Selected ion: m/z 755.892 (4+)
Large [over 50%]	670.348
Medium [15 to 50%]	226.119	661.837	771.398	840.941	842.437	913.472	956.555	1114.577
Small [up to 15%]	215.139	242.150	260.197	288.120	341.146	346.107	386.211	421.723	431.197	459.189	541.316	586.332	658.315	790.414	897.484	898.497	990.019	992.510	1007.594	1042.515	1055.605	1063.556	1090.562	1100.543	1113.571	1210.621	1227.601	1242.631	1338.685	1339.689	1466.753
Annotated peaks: 992.510 -> y8 | 1063.556 -> y9 | 1210.621 -> y10 | 1338.685 -> y11 | 1466.753 -> y12 | 790.414 -> y13^2+ | 840.941 -> y14^2+ | 897.484 -> y15^2+ | 990.019 -> y17^2+ | 658.315 -> b6 | 771.398 -> b7 | 842.437 -> b8 | 421.723 -> b8^2+ | 913.472 -> b9 | 1042.515 -> b10 | 1227.601 -> b12 | 661.837 -> b13-H2O^2+ | 1113.571 -> b21-H2O^2+ | 215.139 -> internal LT | 242.150 -> internal QL
Leading candidate: AERATELAAEGQLTLQQFAQSTEMLKR
Probability: 99%
Mods: none; Elemental formula: C128H214N38O44S; Monoisotopic mass: 3019.5397 Da; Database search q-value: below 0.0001; Taxon: Mus musculus

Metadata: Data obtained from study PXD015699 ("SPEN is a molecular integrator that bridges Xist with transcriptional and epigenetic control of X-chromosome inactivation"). The sample analysed here came from Mus musculus. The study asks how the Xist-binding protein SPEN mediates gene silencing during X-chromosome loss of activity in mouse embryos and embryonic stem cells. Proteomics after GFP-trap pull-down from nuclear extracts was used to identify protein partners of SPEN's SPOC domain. Cleavage enzyme: trypsin. Acquisition: HCD on Q Exactive HF-X.